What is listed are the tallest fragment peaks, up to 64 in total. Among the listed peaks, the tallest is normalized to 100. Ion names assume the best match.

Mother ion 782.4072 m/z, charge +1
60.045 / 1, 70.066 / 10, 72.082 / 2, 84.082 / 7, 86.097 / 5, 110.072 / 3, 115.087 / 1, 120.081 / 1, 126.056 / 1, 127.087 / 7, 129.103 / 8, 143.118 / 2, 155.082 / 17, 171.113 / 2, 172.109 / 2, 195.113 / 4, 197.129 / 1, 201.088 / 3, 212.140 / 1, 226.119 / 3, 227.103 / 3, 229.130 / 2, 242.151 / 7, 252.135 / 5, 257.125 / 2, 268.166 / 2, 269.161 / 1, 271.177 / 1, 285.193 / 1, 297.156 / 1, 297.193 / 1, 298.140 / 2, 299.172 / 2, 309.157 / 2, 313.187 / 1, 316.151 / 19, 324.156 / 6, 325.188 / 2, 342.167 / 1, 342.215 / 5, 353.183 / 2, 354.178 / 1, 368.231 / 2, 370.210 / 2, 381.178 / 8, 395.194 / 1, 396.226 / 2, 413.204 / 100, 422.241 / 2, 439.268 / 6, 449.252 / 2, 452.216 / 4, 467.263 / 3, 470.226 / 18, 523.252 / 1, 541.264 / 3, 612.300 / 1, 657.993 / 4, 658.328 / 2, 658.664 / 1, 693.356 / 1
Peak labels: 316.151 is y_3 +PEA, 413.204 is y_4 +P, 470.226 is y_5 +G, 541.264 is y_6 +A, 612.300 is y_7 +A, 171.113 is b_2 +GL, 242.151 is b_3 +A, 313.187 is b_4 +A, 370.210 is b_5 +G, 467.263 is b_6 +P, 693.356 is b_8 +PE, 201.088 is y_2-H2O, 298.140 is y_3-H2O, 395.194 is y_4-H2O, 452.216 is y_5-H2O, 523.252 is y_6-H2O, 449.252 is b_6-H2O, 143.118 is a_2, 285.193 is a_4, 342.215 is a_5, 439.268 is a_6, 127.087 is internal-GP-CO, 155.082 is internal-GP, 195.113 is internal-PP, 226.119 is internal-AGP, 227.103 is internal-PE, 252.135 is internal-GPP, 297.156 is internal-AAGP, 324.156 is internal-PPE, 381.178 is internal-GPPE, 70.066 is P immonium, 86.097 is L/I immonium
Best match: GLAAGPPEA
Estimated confidence: almost certain
Not ruled out: nothing close
Modifications: none
Molecular formula: C34H55N9O12
Calculated mass: 781.3970 Da
Mass error: +3.7 ppm
Matched intensity: 80%
Bond coverage: 6 of 8
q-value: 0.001
From protein: FLYWCH family member 2 (FLYWCH2, Q96CP2)
Position in protein: 116-124
Organism: Homo sapiens
Observed mass: 781.400 Da
Stretches of unproven order: G1-L2, P7-E8

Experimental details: Sample origin: Homo sapiens. The study examines how knocking out single genes of the HLA class I antigen processing and presentation machinery (B2M, TAP1, TAP2, TAPBP, IRF2, PDIA3, ERAP1, GANAB, SPPL3, CANX, CALR) in isogenic HAP1 cells changes the presented immunopeptidome compared with wild type cells. Three biological replicates per clone were immunoprecipitated for HLA-I peptides and measured by DDA and DIA, alongside shotgun proteomics. Sample conditions: strain: HAP1; material: cultured cells; extract: HLA class I immunopeptides (W6/32 immunoprecipitation). The peptides were measured without protease digestion. Mass spectrometer Q Exactive HF, fragmentation HCD.